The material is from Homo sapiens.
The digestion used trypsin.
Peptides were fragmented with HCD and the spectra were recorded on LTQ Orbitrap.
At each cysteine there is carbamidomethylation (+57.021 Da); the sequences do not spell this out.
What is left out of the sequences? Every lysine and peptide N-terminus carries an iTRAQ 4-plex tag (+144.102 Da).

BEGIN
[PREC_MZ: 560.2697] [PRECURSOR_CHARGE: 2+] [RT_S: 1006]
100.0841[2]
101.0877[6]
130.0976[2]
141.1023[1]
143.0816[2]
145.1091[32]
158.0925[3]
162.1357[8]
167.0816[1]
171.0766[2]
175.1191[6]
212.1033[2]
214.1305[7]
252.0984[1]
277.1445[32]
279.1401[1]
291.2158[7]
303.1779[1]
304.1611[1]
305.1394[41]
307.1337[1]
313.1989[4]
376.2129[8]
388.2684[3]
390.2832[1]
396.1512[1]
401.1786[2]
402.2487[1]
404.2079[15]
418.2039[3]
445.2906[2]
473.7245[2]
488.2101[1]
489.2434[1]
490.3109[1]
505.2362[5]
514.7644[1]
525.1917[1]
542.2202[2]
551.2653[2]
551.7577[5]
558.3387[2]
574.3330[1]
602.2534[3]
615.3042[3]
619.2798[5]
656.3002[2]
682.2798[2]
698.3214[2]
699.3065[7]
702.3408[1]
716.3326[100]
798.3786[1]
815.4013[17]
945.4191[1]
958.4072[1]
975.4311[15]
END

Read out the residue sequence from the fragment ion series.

With m/z 560.2697 and charge 2+, the precursor has a neutral mass of 1118.525 Da.

y ions: C-terminus first, starting mass water plus a proton (19.018):
y1 175.1191: +156.1013 = R
y2 304.1611: +129.0420 = E
y3 418.2039: +114.0428 = N
y4 505.2362: +87.0323 = S
y5 619.2798: +114.0436 = N
y6 716.3326: +97.0528 = P
y7 815.4013: +99.0687 = V
Gap from the last y ion to MH+: 304.13 = C(+57.02) with the terminal +144.10

Reading from the N-terminal end, the b series starts at a proton (1.007):
b1 305.1394: +304.1321 = C(+57.02) with the terminal +144.10
b2 404.2079: +99.0685 = V
b4 615.3042: +211.0963 = a gap that could be N + P
b5 702.3408: +87.0366 = S
b7 945.4191: +243.0783 = a gap that could be D + Q, or E + N
Step from the last b ion to MH+ less water: 156.10 = R

The peptide comes out as CVPNSNER, calculated mass 1118.526 Da.

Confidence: secure, 99%
Marked peaks:
cleaved tag 145.1091
y1-NH3 158.0925
y1 175.1191
internal-PN 212.1033
a1 277.1445
y2 304.1611
b1 305.1394
a2 376.2129
y3-NH3 401.1786
b2 404.2079
y3 418.2039
y4-NH3 488.2101
y4 505.2362
internal-PNSNE 542.2202
p-H2O++ 551.2653
p-NH3++ 551.7577
y5-NH3 602.2534
b4 615.3042
y5 619.2798
y6-H2O 698.3214
y6-NH3 699.3065
b5 702.3408
y6 716.3326
y7 815.4013
b7 945.4191